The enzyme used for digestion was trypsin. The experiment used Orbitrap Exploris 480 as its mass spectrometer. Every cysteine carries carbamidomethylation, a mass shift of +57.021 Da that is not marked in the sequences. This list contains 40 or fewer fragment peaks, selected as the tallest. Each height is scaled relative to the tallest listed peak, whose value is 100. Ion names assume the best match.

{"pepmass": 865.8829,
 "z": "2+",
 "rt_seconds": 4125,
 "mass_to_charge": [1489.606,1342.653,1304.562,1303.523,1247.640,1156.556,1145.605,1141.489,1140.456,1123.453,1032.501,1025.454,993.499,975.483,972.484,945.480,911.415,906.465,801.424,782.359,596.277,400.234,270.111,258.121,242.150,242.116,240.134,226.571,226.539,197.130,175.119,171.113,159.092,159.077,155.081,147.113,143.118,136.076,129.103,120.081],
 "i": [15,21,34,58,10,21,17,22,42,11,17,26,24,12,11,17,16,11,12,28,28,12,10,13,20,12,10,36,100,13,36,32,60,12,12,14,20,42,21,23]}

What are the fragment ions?
175.119 (y1+), 596.277 (y5+), 782.359 (y6+), 911.415 (y7+), 1025.454 (y8+), 1140.456 (y9+), 1303.523 (y10+), 1489.606 (y11+), 171.113 (b2+), 242.150 (b3+), 1123.453 (y9-NH3+), 143.118 (a2+), 258.121 (internal-AW), 136.076 (immonium Y), 159.092 (immonium W)

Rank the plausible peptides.
VAAWYDNEWGYSNR
Match confidence: firm, 99%

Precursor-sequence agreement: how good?
The mass error is +1.6 ppm, as the calculated m/z is 865.8815.